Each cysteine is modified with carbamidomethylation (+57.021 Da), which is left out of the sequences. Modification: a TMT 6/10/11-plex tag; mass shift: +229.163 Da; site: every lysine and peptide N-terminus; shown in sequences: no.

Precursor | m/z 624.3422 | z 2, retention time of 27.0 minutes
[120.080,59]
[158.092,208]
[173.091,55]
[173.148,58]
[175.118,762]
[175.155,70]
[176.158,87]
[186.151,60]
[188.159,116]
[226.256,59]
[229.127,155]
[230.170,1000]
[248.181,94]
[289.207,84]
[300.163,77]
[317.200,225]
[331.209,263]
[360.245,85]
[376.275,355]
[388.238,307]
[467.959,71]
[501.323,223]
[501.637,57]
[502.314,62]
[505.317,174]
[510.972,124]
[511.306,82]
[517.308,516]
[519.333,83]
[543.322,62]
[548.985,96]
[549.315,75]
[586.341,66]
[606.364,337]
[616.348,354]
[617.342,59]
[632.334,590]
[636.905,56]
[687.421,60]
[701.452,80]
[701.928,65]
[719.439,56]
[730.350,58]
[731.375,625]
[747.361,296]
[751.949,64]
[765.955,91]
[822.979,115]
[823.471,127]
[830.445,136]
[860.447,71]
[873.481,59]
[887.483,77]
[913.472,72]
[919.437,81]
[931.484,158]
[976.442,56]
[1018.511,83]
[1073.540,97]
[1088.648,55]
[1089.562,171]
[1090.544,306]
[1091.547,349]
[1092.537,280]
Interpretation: SALN[Deamidated]DVTAAR
How sure: 0.99
Precursor mass error: -1.7 ppm
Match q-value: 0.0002
Protein match: Tetratricopeptide repeat protein 4 (TTC4, O95801)
Measured neutral mass: 1246.670 Da
Peak labels: y1 (175.118) | y5 (517.308) | y6 (632.334) | y7 (747.361) | y8 (860.447) | b1 (317.200) | b2 (388.238) | b3 (501.323) | b4 (616.348) | b5 (731.375) | b6 (830.445) | b7 (931.484) | y1-NH3 (158.092) | y2-NH3 (229.127) | y3-NH3 (300.163) | b7-H2O (913.472) | a1 (289.207) | a2 (360.245) | internal TA (173.091) | intact tag (230.170)

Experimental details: Taxonomy: Homo sapiens. Experimental condition: strain: SaOS-2; material: osteosarcoma cells; tmt mix: MST4 overexpression and empty vector control, three replicates each. The protein sample was treated with trypsin for digestion. Setup: Orbitrap Fusion, HCD.